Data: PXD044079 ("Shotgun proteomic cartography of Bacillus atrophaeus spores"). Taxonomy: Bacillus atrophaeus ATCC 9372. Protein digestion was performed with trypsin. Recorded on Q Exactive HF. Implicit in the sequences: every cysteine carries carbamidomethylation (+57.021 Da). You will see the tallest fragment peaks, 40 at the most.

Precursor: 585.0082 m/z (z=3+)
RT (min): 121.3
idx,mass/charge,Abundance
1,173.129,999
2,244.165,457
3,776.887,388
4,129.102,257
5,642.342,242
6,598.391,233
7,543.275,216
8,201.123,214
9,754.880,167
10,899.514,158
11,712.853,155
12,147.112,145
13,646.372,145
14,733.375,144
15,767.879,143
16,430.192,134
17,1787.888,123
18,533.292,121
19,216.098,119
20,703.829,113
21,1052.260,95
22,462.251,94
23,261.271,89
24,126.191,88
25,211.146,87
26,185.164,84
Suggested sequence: SGAVDIVVIDSVAALVPK
Confidence in the match: 0.90
Modifications: none | Monoisotopic mass: 1752.0033 Da | Precursor error: -0.3 ppm | Matched intensity: 38% | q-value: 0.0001 | From protein: Protein RecA (recA, A0ABM5LWG4) | Position in protein: 133-150 | Protein's organism: Bacillus atrophaeus | Order not fixed by the main ion series: S1-A3, V4-D5, V8-I9, D10-V12, A13-V16
Assignments: 147.112 y1 | 244.165 y2 | 598.391 y6 | 899.514 y9 | 216.098 b3 | 430.192 b5 | 543.275 b6 | 642.342 b7 | 129.102 y1-18